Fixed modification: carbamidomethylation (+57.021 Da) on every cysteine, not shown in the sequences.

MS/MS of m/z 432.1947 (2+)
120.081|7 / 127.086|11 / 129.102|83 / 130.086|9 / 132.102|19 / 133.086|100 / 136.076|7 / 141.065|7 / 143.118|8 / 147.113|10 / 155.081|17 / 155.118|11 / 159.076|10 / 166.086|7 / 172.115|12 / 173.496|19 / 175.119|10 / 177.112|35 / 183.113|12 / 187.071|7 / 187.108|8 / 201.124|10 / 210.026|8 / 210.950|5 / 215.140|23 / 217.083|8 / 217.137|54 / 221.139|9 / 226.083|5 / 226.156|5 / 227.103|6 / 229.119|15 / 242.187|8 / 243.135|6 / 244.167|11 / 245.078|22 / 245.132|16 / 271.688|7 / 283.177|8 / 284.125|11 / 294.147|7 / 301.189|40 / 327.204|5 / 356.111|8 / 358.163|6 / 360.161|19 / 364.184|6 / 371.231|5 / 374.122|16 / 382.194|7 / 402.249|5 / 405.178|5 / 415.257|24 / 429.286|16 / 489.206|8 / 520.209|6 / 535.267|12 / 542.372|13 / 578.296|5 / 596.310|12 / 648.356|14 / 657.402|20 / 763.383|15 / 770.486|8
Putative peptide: MLDEENI (prob. 0.80); alternatively other (prob. 0.20)
Observed mass: 862.375 Da
Fragment ions: y1 132.102; b2 245.132; b3 360.161; b4 489.206; y2-NH3 229.119; y3-NH3 358.163; a2 217.137

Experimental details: Organism(s): Mus musculus. The study asks why tumor-associated macrophages cross-present antigens poorly, linking this to hyperactive lysosomal cysteine protease activity, and tests a lysosome-targeted DNA nanodevice (E64-DNA) that inhibits these proteases in mouse tumor models. Proteomics compared whole-cell lysates of M1 and M2 bone marrow-derived macrophages and sorted M1-like and M2-like tumor-associated macrophages. The protease used was trypsin. Fragmentation by HCD; spectra measured on Orbitrap Fusion Lumos.